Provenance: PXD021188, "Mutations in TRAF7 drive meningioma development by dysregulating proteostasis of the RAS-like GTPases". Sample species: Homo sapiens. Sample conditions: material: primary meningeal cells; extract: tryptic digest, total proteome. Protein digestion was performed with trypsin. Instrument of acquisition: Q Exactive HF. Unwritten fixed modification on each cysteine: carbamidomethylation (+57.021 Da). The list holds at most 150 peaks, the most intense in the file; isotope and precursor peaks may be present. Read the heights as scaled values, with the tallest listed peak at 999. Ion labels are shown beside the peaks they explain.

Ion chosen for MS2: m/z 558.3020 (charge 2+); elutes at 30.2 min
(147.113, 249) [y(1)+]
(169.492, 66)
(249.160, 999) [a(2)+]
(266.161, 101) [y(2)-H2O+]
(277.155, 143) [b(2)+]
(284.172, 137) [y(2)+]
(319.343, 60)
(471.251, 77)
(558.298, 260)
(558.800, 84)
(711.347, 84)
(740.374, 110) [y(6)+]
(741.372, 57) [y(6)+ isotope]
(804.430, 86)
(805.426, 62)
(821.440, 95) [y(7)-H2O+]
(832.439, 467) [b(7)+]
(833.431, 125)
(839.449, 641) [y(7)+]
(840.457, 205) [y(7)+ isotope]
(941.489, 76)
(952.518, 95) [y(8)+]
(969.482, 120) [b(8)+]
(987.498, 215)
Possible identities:
1. YIVNRGEHK - 0.99
Formula: C49H78N16O14
Mass error: +1.0 ppm
Matched intensity: 74%
Taxon: Homo sapiens
Observed mass: 1114.589 Da
Order not fixed by the main ion series: N4-E7